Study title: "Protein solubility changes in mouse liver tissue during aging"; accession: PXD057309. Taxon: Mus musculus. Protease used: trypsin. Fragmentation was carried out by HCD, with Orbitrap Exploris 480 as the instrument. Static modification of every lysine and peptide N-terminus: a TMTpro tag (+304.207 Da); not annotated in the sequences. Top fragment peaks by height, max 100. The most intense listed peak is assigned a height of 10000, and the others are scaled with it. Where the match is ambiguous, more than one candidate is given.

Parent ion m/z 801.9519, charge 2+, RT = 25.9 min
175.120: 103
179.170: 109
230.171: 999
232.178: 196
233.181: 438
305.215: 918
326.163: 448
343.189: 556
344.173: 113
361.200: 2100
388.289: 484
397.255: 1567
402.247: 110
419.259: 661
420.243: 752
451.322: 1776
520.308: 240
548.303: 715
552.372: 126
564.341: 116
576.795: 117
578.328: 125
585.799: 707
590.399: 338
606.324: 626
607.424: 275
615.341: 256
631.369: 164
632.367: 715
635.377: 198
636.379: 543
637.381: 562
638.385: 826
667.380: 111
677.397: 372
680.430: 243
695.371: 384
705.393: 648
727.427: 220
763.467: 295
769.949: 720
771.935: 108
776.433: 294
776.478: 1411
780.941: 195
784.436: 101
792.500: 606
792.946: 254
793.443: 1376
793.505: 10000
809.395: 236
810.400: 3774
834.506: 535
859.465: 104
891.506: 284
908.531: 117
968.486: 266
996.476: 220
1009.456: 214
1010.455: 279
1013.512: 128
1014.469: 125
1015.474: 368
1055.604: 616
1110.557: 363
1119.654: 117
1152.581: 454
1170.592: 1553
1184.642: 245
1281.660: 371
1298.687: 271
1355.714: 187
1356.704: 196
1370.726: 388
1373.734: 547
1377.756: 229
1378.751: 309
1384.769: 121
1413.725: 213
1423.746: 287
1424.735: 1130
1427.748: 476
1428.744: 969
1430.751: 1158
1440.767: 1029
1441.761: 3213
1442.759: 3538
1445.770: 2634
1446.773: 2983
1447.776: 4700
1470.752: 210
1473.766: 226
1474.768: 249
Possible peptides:
  NEFDWRK 99%
Molecular formula: C61[13C]14H113N15[15N]4O19
Theoretical neutral mass: 1601.8811 Da
Precursor mass error: +5.1 ppm
Bonds covered: 6 of 6
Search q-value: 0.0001
Protein's organism: Mus musculus
Observed mass: 1601.889 Da
Residues whose order the peaks leave open: none
Fragment matches: y1 at 451.322; y2 at 607.424; y3 at 793.505; y4 at 908.531; y5 at 1055.604; y6 at 1184.642; b1 at 419.259; b2 at 548.303; b3 at 695.371; b4 at 810.400; b5 at 996.476; b6 at 1152.581; b6++ at 576.795; y2-NH3 at 590.399; y3-NH3 at 776.478; y4-NH3 at 891.506; a2 at 520.308; a3 at 667.380; a5 at 968.486; precursor-H2O++ at 792.946; precursor-NH3++ at 793.443; tag ion at 305.215